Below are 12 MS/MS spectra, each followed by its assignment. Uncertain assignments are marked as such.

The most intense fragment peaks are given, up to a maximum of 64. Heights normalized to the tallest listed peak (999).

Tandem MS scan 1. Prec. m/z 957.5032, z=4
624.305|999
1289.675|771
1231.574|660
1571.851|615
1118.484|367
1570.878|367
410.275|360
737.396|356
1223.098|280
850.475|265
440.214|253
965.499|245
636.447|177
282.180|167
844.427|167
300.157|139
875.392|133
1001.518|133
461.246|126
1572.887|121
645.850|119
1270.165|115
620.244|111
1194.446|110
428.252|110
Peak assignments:
461.25 y4
624.31 y5 +Y
737.40 y6 +I
850.48 y7 +L
965.50 y8 +D
1289.68 y11 +PNL
1570.88 y14 +PAI
875.39 b7
1118.48 b9 +QD
1231.57 b10 +I
282.18 internal-PAI
300.16 internal-DAI
410.28 internal-IKPA
440.21 internal-PNLD
Proposed sequence: ESMREIEQDISEGVDAIIIKPAIPNLDLIYQASR
Confidence in the match: 0.90
Protein match: Delta-aminolevulinic acid dehydratase (hemB21, A0A060HM47)
Order not fixed by the main ion series: E1-E7, Q8-D9, S11-K20, P21-I23, P24-L26, Q31-R34

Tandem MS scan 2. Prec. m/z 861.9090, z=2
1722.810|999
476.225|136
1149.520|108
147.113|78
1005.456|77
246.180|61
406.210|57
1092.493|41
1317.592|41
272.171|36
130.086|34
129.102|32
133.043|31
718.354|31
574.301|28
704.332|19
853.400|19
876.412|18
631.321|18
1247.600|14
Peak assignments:
147.11 y1 +K
246.18 y2 +V
406.21 y3 +C(cam)
574.30 y5 +PA
631.32 y6 +G
718.35 y7 +S
1247.60 y12
476.23 b4
704.33 b6 +VE
876.41 b8 +TA
1005.46 b9 +E
1092.49 b10 +S
1149.52 b11 +G
1317.59 b13 +PA
129.10 y1-H2O
130.09 y1-NH3
853.40 parent-NH3 2+
1722.81 parent
133.04 Imm-C(cam)
Proposed sequence: RGFDVETAESGPAC(cam)VK
Confidence in the match: 0.99
Protein match: Putative signal transduction response regulator, receiver domain (NVIE_0132, A0A060HFD6)
Order not fixed by the main ion series: R1-D4, V5-E6, T7-A8, P12-A13

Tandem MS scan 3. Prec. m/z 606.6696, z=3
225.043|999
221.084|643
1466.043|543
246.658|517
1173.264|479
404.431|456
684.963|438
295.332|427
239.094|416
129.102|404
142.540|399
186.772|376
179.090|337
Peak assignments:
129.10 y1-H2O
Proposed sequence: KM(ox)VVVTQEYPRPVQK
Confidence in the match: 0.60

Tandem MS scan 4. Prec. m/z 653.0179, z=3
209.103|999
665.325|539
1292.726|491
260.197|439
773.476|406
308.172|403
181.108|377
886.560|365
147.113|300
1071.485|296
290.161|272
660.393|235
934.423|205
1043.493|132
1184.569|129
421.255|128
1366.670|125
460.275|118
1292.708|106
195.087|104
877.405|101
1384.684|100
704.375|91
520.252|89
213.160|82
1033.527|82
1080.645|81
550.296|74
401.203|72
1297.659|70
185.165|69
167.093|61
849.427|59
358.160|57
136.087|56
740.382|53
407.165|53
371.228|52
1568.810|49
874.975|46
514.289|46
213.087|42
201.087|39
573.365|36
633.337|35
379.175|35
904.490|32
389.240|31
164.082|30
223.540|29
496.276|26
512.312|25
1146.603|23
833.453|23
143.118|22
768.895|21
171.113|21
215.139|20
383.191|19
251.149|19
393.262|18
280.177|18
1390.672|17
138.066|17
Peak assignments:
147.11 y1 +K
260.20 y2 +I
389.24 y3 +E
460.28 y4 +A
573.37 y5 +I
660.39 y6 +S
773.48 y7 +I
886.56 y8 +L
512.31 y9 2+ +H
1080.65 y10 +G
1292.73 y12 +PD
704.38 y13 2+ +D
768.90 y14 2+ +E
874.98 y16 2+ +VI
209.10 b2 +HA
308.17 b3 +V
421.26 b4 +I
550.30 b5 +E
665.33 b6 +D
877.41 b8 +PD
934.42 b9 +G
1071.49 b10 +H
1184.57 b11 +L
1297.66 b12 +I
1384.68 b13 +S
1568.81 b15 +IA
849.43 b16 2+ +E
371.23 y3-H2O
290.16 b3-H2O
1366.67 b13-H2O
740.38 b14-H2O 2+
181.11 a2
280.18 a3
393.26 a4
1043.49 a10
143.12 internal-AV-CO
167.09 internal-GH-CO
171.11 internal-AV
185.17 internal-VI-CO
195.09 internal-GH
201.09 internal-AE
213.09 internal-DP
213.16 internal-VI
251.15 internal-HL
358.16 internal-IED
401.20 internal-SIAE
407.17 internal-PDGH
520.25 internal-PDGHL
633.34 internal-PDGHLI
Proposed sequence: HAVIEDPDGHLISIAEIK
Confidence in the match: 0.99
Protein match: Putative glyoxalase/bleomycin resistance protein/dioxygenase (NVIE_003830, A0A060HGV2)
Order not fixed by the main ion series: H1-A2, P7-D8

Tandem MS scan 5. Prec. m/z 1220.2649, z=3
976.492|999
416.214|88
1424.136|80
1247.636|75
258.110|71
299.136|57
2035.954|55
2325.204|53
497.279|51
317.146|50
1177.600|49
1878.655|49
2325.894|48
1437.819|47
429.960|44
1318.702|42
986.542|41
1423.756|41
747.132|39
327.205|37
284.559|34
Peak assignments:
976.49 y10
1247.64 y13 +ASI
1318.70 y14 +A
2035.95 y20
317.15 b4
416.21 b5 +V
299.14 b4-H2O
497.28 b6-H2O
327.21 internal-GVVA
Proposed sequence: ATSGVVANLAIYAAFSSPGDWMMAASIPSGGHISHGK
Confidence in the match: 0.60

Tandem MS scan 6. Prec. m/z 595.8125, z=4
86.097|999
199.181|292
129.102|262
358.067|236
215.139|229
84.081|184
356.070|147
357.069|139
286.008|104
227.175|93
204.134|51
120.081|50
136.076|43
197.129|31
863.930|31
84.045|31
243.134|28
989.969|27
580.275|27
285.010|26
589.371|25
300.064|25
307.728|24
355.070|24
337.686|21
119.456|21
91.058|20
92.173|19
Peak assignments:
204.13 y2 +GK
580.28 y6
863.93 y16 2+
227.18 b2 +IL
129.10 y1-H2O
199.18 a2
215.14 internal-LE-CO
243.13 internal-LE
84.05 Imm-E-H2O
84.08 Imm-K-NH3
86.10 Imm-L/I
120.08 Imm-F
Proposed sequence: ILEIGQNGIRTEFSNKGTMSGK
Confidence in the match: 0.60

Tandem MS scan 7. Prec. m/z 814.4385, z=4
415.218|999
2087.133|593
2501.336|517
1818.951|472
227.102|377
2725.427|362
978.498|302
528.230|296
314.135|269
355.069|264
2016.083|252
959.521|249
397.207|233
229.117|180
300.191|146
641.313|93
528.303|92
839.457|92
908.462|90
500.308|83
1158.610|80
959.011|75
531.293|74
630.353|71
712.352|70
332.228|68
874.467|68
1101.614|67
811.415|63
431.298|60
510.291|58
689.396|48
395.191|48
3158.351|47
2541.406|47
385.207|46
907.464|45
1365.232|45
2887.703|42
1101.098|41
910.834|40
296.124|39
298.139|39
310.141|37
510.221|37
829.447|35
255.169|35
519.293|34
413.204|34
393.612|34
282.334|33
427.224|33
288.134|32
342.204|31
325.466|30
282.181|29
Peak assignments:
332.23 y3 +GKK
431.30 y4 +V
959.01 y18 2+
2016.08 y19 +V
2087.13 y20 +A
2501.34 y24
300.19 b3 +SVL
415.22 b4 +D
528.30 b5 +I
829.45 y15-H2O 2+
282.18 b3-H2O
397.21 b4-H2O
510.29 b5-H2O
500.31 a5
227.10 internal-PE
229.12 internal-LD
296.12 internal-PES-H2O
314.14 internal-PES
342.20 internal-LDI
413.20 internal-PESV
528.23 internal-PESVD
641.31 internal-PESVDL
Proposed sequence: SVLDIPESVDLAVVAAPSRFTPAVMEEVGKK
Confidence in the match: 0.90
Protein match: Acetyl-CoA synthetase (ADP-forming) (NVIE_024650, A0A060HJJ1)
Order not fixed by the main ion series: S1-L3, P6-E7, S8-L11, V14-E27, G29-K31

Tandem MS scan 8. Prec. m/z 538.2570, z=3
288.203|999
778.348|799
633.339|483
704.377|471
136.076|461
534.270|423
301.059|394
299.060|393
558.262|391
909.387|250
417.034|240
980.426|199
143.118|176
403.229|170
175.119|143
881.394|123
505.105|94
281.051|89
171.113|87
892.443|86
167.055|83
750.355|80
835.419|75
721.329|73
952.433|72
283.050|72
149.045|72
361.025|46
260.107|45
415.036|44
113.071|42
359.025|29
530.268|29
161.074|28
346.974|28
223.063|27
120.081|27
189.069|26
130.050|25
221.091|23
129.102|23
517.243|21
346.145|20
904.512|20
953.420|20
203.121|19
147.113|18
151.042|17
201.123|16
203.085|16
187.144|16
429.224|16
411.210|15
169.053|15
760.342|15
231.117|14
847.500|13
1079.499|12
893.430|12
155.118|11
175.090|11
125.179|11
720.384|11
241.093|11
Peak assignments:
175.12 y1 +R
288.20 y2 +I
403.23 y3 +D
534.27 y4 +M
633.34 y5 +V
704.38 y6 +A
835.42 y7 +M
892.44 y8 +G
429.22 b4
558.26 b5 +E
721.33 b6 +Y
778.35 b7 +G
909.39 b8 +M
980.43 b9 +A
1079.50 b10 +V
517.24 y4-NH3
411.21 b4-H2O
760.34 b7-H2O
530.27 a5
750.36 a7
881.39 a8
952.43 a9
143.12 internal-AV-CO
161.07 internal-GM-CO
171.11 internal-AV
175.09 internal-MA-CO
189.07 internal-GM
203.09 internal-MA
203.12 internal-VM-CO
221.09 internal-YG
231.12 internal-VM
260.11 internal-GMA
346.15 internal-VMD
136.08 Imm-Y
Proposed sequence: RNGTEYGMAVMDIR
Confidence in the match: 0.99
Protein match: Putative signal transduction response regulator, receiver domain (NVIE_0132, A0A060HFD6)
Order not fixed by the main ion series: R1-T4

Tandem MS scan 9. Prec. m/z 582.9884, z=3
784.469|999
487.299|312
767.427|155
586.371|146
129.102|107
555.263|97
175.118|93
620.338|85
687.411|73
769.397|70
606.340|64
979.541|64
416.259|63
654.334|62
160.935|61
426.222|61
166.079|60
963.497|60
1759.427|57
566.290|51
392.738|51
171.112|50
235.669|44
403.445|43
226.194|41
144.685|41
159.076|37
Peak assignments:
175.12 y1 +R
416.26 y3 +LQ
487.30 y4 +A
586.37 y5 +V
687.41 y6 +T
784.47 y7 +P
392.74 y7 2+
620.34 b6
963.50 b10
767.43 y7-NH3
159.08 internal-SA
171.11 internal-VA
Proposed sequence: KVSSAFTGGQPTVALQR
Confidence in the match: 0.90
Protein match: Tryptophan--tRNA ligase (trpS, A0A060HF15)
Order not fixed by the main ion series: K1-F6, T7-Q10, L15-Q16

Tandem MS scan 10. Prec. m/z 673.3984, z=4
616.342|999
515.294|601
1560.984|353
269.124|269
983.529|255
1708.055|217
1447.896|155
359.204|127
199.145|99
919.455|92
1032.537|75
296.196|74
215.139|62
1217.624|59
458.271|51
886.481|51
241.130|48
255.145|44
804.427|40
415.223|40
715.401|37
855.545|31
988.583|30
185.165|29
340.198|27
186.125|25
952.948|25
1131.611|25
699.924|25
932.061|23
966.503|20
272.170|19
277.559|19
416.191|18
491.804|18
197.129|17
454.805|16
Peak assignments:
272.17 y2 +PR
359.20 y3 +S
458.27 y4 +V
515.29 y5 +G
616.34 y6 +T
715.40 y7 +V
886.48 y9 +GN
983.53 y10 +P
199.15 b2 +VV
1447.90 b14
1560.98 b15 +L
1708.06 b16 +F
988.58 b19 2+ +PGN
255.15 y2-NH3
966.50 y10-NH3
186.13 internal-KG
197.13 internal-PV
269.12 internal-PGN
416.19 internal-FPGN
Proposed sequence: VVSDIKGAVRIPVILFPGNVTGVSPR
Confidence in the match: 0.90
Protein match: Geranylgeranylglyceryl phosphate synthase (NVIE_020530, A0A060HLD8)
Order not fixed by the main ion series: S3-I14, G18-N19, P25-R26

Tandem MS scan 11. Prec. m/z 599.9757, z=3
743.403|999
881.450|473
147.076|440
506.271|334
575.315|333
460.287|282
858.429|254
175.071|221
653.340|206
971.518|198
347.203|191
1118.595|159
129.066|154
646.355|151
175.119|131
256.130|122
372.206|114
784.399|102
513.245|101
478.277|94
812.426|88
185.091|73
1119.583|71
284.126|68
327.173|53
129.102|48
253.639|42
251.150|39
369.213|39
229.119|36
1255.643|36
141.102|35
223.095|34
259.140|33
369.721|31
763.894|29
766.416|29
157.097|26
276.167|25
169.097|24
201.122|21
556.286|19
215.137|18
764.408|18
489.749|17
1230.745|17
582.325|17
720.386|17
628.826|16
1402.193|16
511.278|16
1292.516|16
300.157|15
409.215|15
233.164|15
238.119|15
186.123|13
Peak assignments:
175.12 y1 +R
276.17 y2 +T
347.20 y3 +A
460.29 y4 +I
575.32 y5 +D
646.36 y6 +A
743.40 y7 +P
372.21 y7 2+
858.43 y8 +D
971.52 y9 +I
1118.60 y10 +F
1255.64 y11 +H
720.39 y13 2+ +AL
763.89 y14 2+ +S
812.43 y15 2+ +P
175.07 b2 +SS
259.14 y2-NH3
147.08 a2
141.10 internal-PA-CO
157.10 internal-SP-CO
169.10 internal-PA
185.09 internal-SP
201.12 internal-ID-CO
229.12 internal-ID
238.12 internal-PSA-H2O
251.15 internal-LH
256.13 internal-PSA
284.13 internal-DPA
300.16 internal-ADI
369.21 internal-PSAL
506.27 internal-PSALH
513.25 internal-HFID
653.34 internal-PSALHF
Proposed sequence: SSPSALHFIDPADIATR
Confidence in the match: 0.99
Protein match: PfkB family carbohydrate kinase (NVIE_024230, A0A060HMH5)
Order not fixed by the main ion series: A5-L6

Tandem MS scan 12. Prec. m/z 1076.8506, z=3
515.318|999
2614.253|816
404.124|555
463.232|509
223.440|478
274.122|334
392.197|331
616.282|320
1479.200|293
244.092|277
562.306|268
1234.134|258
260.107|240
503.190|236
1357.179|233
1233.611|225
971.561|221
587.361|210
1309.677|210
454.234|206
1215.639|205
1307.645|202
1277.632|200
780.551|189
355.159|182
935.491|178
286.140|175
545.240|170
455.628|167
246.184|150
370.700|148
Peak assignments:
392.20 y4
463.23 y5 +A
562.31 y6 +V
1277.63 y13
1233.61 y24 2+
274.12 b2 +IC(cam)
616.28 b5 +DQV
260.11 internal-MGA
404.12 internal-C(cam)DQ
Proposed sequence: IC(cam)DQVFALDDDIRYAGVIDDMGALVAGGMK
Confidence in the match: 0.60

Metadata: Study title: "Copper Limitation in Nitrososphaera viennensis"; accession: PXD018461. The sample was prepared from Nitrososphaera viennensis EN76. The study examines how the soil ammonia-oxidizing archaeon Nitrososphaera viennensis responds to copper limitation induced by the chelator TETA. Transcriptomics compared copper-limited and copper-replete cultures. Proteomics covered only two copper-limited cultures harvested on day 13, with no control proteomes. Digestion enzyme: trypsin. The instrument in this experiment was Q Exactive Plus. Peaks come from MaxQuant's processed lists, in which most multiply charged fragments are given as 1+.